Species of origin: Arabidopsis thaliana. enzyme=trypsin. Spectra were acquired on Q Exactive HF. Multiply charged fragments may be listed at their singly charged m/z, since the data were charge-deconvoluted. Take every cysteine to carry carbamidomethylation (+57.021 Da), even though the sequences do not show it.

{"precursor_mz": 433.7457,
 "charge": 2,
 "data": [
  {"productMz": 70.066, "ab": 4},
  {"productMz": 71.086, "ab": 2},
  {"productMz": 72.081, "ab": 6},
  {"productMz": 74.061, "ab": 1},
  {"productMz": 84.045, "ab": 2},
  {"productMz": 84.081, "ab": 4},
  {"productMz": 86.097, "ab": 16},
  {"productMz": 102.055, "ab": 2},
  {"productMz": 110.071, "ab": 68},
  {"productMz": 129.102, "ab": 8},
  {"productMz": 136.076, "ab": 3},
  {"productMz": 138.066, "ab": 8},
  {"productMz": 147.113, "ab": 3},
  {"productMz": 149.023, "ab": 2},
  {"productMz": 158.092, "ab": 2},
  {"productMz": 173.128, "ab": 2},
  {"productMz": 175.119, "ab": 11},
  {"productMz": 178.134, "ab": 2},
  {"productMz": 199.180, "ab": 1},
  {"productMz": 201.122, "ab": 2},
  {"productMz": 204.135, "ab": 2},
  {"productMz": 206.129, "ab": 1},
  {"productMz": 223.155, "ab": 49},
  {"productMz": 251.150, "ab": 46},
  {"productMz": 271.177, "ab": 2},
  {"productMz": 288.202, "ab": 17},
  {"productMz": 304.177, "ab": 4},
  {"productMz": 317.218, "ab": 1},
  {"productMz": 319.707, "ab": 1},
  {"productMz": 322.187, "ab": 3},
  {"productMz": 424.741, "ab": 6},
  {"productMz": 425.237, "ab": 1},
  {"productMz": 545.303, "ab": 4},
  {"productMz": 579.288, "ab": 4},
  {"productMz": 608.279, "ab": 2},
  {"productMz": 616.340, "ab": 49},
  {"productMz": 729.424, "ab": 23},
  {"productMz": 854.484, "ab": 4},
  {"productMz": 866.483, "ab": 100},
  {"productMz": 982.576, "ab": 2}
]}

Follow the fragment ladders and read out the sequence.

The precursor is at m/z 433.7457, its charge is 2+, and its neutral mass is 865.477 Da.

With water plus a proton (19.018) as the starting point, the y ladder from the C-terminus reads:
y1 175.119: +156.101 = R
y2 288.202: +113.083 = L/I
y4 545.303: +257.101 = a gap (could be A + W, or C(+57.02) + P, or E + Q, in either order)
y5 616.340: +71.037 = A
y6 729.424: +113.084 = L/I
The gap from the last y ion to the whole peptide (MH+) is 137.06, which corresponds to H

From a start of one proton (1.007), the b ions read from the N-terminal end:
b2 251.150: +250.143 = a gap (could be H + L/I, in either order)
b3 322.187: +71.037 = A
b5 579.288: +257.101 = a gap (could be A + W, or C(+57.02) + P, or E + Q, in either order)
MH+ less water exceeds the last b ion by 269.19, corresponding to a gap (could be L/I + R, in either order)

These singly charged ions give only part of the sequence: HLA<gap 257.101>LR. L = Leu or Ile.

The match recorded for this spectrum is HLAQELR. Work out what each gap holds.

257.101: QE, 257.101 by calculation
Calculated mass 865.477 Da; observed 865.477 Da.

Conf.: 0.99
Fragment ions: 84.045: immonium E-18 | 86.097: immonium L/I | 102.055: immonium E | 110.071: immonium H | 158.092: y1-17 | 175.119: y1 | 223.155: a2 | 251.150: b2 | 271.177: y2-17 | 288.202: y2 | 304.177: b3-18 | 322.187: b3 | 424.741: p-18^2+ | 545.303: y4 | 579.288: b5 | 616.340: y5 | 729.424: y6 | 866.483: p